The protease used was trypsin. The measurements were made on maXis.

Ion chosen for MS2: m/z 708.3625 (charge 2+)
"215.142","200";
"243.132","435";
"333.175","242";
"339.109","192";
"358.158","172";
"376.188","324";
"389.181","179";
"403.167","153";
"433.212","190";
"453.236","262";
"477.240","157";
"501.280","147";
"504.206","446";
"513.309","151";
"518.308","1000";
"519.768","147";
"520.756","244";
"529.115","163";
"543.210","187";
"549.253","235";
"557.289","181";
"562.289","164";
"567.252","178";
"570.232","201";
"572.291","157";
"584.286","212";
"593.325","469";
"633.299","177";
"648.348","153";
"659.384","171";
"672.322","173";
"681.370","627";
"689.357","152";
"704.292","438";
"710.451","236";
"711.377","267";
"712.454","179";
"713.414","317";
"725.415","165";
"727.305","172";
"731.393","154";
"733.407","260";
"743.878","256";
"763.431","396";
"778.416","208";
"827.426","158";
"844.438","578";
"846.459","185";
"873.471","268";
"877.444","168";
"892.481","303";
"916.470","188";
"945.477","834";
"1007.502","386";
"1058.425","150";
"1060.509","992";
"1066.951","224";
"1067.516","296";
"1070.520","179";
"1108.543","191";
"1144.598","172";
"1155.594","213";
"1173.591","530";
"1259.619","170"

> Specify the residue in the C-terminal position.
Arginine [R].

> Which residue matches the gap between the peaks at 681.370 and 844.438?
Here the gap is 163.068, a match for tyrosine (Y) with its residue mass of 163.063.

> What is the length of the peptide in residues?
Residues: 11.

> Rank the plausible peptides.
LEIDTYYPVFR
ID confidence: almost certain

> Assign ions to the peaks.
{"243.132": "b(2)", "358.158": "int EID", "453.236": "b(4)-H2O", "501.280": "y(4)-NH3", "518.308": "y(4)", "543.210": "int DTYY", "572.291": "b(5)", "681.370": "y(5)", "844.438": "y(6)", "945.477": "y(7)", "1060.509": "y(8)", "1173.591": "y(9)"}

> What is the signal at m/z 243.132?
That's b(2) at m/z 243.132, in other words the first 2 residues (LE), charge 1+.